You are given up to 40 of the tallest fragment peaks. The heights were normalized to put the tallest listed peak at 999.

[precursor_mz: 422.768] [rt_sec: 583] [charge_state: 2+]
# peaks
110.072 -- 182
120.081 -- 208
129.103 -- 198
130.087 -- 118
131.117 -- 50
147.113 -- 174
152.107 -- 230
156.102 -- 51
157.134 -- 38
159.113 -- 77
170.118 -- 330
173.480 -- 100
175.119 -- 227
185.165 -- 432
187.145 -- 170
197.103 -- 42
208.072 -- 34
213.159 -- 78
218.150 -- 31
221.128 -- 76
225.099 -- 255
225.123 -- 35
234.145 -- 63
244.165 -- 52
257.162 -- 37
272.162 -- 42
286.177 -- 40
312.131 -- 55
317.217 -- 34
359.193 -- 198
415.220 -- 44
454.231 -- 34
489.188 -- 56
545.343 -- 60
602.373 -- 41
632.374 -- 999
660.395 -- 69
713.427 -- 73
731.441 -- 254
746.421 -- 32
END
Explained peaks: 175.119 [y1 +R]; 545.343 [y4 +GK(hib)V]; 632.374 [y5 +S]; 731.441 [y6 +V]; 213.159 [b2 +IV]; 286.177 [b5^2 +SGK(hib)]; 257.162 [y2-NH3]; 713.427 [y6-H2O]; 185.165 [a2]; 244.165 [internal-GK(hib)-CO]; 272.162 [internal-GK(hib)]; 359.193 [internal-SGK(hib)]
Top hit: IVSGK(hib)VR (90%)
Chemical formula: C37H69N11O11; Intensity explained: 47%; Stretches of unproven order: G4-K5

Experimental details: Biological source: Mus musculus. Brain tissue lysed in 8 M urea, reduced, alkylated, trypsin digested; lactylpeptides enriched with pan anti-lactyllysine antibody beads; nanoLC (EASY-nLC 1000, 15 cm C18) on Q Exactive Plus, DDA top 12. Protease used: trypsin. Acquisition: HCD on Q Exactive Plus.